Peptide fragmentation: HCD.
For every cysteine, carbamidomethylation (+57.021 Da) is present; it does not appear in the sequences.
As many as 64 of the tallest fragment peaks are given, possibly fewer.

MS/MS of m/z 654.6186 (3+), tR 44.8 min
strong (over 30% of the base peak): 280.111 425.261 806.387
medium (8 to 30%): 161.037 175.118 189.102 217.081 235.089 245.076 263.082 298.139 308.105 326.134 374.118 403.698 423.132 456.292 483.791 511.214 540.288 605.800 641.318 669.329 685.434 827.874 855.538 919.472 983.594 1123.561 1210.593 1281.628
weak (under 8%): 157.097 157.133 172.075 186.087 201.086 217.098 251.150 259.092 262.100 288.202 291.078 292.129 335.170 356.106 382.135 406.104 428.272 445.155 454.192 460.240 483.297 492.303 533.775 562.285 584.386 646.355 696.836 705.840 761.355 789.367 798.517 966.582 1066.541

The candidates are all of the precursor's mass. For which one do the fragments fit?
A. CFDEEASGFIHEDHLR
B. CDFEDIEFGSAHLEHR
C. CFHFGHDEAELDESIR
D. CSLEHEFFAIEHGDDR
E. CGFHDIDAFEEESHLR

Result: A, CFDEEASGFIHEDHLR. Matched b and y ion counts: 22 for A, 3 for B, 4 for C, 1 for D and 3 for E.

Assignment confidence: 99%
Assignments:
175.118,y1
201.086,int EA
217.081,int DE-28
245.076,int DE
251.150,int IH
259.092,int EE
280.111,a2
288.202,y2
292.129,int SGF
308.105,b2
335.170,y5^2+
356.106,int DEE-18
374.118,int DEE
382.135,int HED
403.698,y6^2+
423.132,b3
425.261,y3
445.155,int DEEA
460.240,y7^2+
533.775,y8^2+
540.288,y4
562.285,y9^2+
605.800,y10^2+
641.318,y11^2+
669.329,y5
696.836,y12-18^2+
705.840,y12^2+
761.355,y13-18^2+
789.367,y6-17
806.387,y6
827.874,y14^2+
919.472,y7
1066.541,y8
1123.561,y9
1210.593,y10
1281.628,y11